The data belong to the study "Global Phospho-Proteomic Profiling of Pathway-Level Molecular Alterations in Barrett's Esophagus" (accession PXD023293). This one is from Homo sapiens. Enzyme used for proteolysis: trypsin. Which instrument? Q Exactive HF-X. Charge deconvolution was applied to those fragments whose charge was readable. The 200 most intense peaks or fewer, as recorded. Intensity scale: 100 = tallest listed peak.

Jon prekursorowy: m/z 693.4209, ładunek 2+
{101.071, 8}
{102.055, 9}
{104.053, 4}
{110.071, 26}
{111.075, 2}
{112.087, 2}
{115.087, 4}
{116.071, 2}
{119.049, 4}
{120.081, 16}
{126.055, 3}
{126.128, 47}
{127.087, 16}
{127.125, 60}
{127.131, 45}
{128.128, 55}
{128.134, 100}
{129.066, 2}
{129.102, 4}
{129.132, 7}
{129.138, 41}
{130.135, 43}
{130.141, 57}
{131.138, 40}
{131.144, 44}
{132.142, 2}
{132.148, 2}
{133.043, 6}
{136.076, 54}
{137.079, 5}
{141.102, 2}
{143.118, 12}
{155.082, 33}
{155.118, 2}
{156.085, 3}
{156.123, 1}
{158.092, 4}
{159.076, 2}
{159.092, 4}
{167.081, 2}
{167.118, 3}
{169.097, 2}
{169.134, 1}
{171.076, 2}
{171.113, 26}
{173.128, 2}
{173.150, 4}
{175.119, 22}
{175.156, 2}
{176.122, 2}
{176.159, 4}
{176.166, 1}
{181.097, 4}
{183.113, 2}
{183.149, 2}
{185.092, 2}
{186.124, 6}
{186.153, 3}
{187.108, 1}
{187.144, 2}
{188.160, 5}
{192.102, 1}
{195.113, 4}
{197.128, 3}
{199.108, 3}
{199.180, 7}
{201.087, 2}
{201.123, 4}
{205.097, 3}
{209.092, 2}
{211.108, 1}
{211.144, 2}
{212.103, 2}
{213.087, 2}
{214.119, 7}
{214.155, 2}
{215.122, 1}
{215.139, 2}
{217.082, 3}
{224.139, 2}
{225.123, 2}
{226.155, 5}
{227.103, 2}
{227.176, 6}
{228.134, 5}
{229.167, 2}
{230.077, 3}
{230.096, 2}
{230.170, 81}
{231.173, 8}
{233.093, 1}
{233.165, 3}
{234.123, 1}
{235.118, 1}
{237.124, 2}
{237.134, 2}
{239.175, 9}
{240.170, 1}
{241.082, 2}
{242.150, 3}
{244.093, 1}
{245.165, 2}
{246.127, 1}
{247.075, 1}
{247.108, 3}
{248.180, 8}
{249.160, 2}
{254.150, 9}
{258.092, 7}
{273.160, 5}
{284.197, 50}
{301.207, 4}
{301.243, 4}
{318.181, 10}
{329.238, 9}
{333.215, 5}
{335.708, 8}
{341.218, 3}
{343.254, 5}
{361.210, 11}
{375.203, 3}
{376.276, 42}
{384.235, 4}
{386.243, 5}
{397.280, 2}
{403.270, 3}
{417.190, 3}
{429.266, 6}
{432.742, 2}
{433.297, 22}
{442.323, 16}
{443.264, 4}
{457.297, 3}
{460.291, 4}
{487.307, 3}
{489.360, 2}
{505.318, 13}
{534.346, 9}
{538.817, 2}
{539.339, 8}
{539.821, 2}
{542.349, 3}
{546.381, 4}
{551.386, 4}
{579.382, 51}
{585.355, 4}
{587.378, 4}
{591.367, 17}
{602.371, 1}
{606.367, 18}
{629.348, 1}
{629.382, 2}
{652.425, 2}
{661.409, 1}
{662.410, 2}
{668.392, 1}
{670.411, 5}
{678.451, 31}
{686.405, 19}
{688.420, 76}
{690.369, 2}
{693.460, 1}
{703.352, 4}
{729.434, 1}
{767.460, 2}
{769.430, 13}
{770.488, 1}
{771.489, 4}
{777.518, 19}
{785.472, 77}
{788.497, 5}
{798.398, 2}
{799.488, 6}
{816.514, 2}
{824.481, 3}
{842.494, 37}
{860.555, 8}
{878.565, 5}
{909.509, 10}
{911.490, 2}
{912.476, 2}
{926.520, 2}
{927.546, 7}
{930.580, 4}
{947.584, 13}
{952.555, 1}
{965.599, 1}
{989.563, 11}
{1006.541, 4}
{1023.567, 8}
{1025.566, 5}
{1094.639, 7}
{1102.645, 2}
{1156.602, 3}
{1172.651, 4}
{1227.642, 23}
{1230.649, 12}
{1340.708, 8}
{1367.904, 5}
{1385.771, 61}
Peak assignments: 376.276 [y1] | 433.297 [y2] | 534.346 [y3] | 591.367 [y4] | 688.420 [y5] | 785.472 [y6] | 842.494 [y7] | 989.563 [y8] | 1102.645 [y9] | 171.113 [b2] | 284.197 [b3] | 397.280 [b4] | 670.411 [y5-H2O] | 767.460 [y6-H2O] | 384.235 [y6-H2O²⁺] | 824.481 [y7-H2O] | 143.118 [a2] | 318.181 [internal-LFG] | 120.081 [imm F] | 230.170 [whole tag] | 126.128 [reporter ion] | 127.125 [reporter ion] | 127.131 [reporter ion] | 128.128 [reporter ion] | 128.134 [reporter ion] | 129.132 [reporter ion] | 129.138 [reporter ion] | 130.135 [reporter ion] | 130.141 [reporter ion] | 131.138 [reporter ion] | 131.144 [reporter ion] | 132.142 [reporter ion+i] | 132.148 [reporter ion+i] | 231.173 [whole tag+i]
Suggested sequence: GILLFGPPGTGK(+229.16) [confident, 99%]
Mods: a TMT 6/10/11-plex tag on K12; Elemental formula: C63[13C]4H109N14[15N]O16; Calculated mass: 1384.8281 Da; Precursor error: -0.6 ppm; Explained intensity: 53%; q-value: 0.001